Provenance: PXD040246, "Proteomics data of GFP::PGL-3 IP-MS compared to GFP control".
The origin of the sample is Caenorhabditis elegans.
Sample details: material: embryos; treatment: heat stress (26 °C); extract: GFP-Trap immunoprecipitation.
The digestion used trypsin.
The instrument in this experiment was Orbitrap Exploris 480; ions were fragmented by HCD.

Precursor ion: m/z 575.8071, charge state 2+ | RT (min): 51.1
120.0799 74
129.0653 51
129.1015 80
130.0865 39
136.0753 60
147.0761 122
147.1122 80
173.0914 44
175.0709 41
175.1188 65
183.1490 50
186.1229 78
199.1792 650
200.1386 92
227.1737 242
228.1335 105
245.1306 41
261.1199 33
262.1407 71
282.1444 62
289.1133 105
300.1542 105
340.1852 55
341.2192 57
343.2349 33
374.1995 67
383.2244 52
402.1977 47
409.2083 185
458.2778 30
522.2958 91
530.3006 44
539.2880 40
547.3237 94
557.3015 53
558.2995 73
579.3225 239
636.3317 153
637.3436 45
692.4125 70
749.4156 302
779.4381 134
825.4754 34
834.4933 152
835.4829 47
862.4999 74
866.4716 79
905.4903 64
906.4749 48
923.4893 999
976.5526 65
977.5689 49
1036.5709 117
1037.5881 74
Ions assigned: 147.1122 [y(1)], 262.1407 [y(2)], 409.2083 [y(3)], 522.2958 [y(4)], 636.3317 [y(5)], 749.4156 [y(6)], 862.4999 [y(7)], 976.5526 [y(8)], 175.0709 [b(2)], 289.1133 [b(3)], 402.1977 [b(4)], 129.1015 [y(1)-H2O], 130.0865 [y(1)-NH3], 147.0761 [a(2)], 261.1199 [a(3)], 374.1995 [a(4)], 341.2192 [int(NIL)], 120.0799 [F immonium]
Suggested sequence: SSNILNIFDK
Probability correct: 0.99
Close rivals: none
PTMs: none; Elemental formula: C51H83N13O17; Monoisotopic mass: 1149.6030 Da; Mass error: -2.9 ppm; Bond coverage: 8 of 9; Protein's organism: Caenorhabditis elegans; Order not shown by the fragments: none